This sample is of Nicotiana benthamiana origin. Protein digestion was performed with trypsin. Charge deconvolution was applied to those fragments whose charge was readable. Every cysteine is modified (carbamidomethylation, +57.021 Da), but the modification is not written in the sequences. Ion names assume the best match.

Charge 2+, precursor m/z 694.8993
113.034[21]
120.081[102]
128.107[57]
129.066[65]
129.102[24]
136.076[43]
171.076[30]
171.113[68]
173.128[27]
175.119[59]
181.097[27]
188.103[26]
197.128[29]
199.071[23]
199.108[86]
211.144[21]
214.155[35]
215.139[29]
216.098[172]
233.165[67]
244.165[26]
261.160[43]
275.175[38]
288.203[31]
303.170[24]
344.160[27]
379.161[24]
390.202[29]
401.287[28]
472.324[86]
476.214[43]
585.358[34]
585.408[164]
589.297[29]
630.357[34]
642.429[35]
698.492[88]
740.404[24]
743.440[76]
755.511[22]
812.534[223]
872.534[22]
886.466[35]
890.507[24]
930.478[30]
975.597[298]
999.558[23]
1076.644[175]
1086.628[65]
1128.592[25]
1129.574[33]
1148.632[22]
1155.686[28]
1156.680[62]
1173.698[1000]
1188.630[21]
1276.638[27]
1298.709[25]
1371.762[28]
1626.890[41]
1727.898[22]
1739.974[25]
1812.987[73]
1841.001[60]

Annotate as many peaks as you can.
m/z 175.119: y1 +R
m/z 288.203: y2 +L
m/z 401.287: y3 +L
m/z 472.324: y4 +A
m/z 585.408: y5 +L
m/z 698.492: y6 +I
m/z 812.534: y7 +N
m/z 975.597: y8 +Y
m/z 1076.644: y9 +T
m/z 1173.698: y10 +P
m/z 216.098: b2 +TN
m/z 1155.686: y10-18
m/z 1156.680: y10-17
m/z 199.071: b2-17
m/z 188.103: a2
m/z 171.113: internal-PT-28
m/z 181.097: internal-PT-18
m/z 199.108: internal-PT
m/z 379.161: internal-TYN
m/z 476.214: internal-NPTY
m/z 589.297: internal-PTYNI
m/z 136.076: immonium Y

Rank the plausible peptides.
TNPTYNILALLR
Probability: 99%
Could also be: none

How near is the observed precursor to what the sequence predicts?
That is an error of +1.2 ppm, since the calculated m/z is 694.8985.

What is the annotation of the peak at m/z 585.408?
The peak at m/z 585.408 is assigned to y5, which represents the last 5 residues (LALLR), charge 1+.

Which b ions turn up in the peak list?
b2.